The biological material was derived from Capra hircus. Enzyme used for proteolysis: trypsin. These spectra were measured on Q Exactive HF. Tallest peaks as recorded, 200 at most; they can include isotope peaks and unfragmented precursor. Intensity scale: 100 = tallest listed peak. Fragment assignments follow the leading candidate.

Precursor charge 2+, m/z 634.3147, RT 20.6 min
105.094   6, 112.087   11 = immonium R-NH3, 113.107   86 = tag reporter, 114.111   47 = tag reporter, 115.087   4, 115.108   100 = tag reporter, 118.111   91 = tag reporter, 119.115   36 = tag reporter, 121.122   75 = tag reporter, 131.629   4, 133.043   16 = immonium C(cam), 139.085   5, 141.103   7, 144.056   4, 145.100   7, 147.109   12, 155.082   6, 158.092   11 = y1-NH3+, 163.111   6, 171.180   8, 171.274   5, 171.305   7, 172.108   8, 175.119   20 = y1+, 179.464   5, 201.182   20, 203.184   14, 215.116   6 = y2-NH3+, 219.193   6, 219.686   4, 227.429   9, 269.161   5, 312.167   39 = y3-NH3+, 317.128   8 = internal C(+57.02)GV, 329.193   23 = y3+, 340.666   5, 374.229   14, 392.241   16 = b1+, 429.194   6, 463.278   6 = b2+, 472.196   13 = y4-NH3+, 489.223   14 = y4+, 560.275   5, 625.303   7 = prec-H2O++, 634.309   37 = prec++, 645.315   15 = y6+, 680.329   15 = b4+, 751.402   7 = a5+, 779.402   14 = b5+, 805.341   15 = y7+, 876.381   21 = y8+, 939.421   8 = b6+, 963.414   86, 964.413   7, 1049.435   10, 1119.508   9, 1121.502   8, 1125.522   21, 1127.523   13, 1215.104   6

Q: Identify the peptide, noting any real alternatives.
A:
1. (+304.21)-SAC(+57.02)GVC(+57.02)PGR: 99%

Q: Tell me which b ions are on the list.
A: b1, b2, b4, b5 and b6.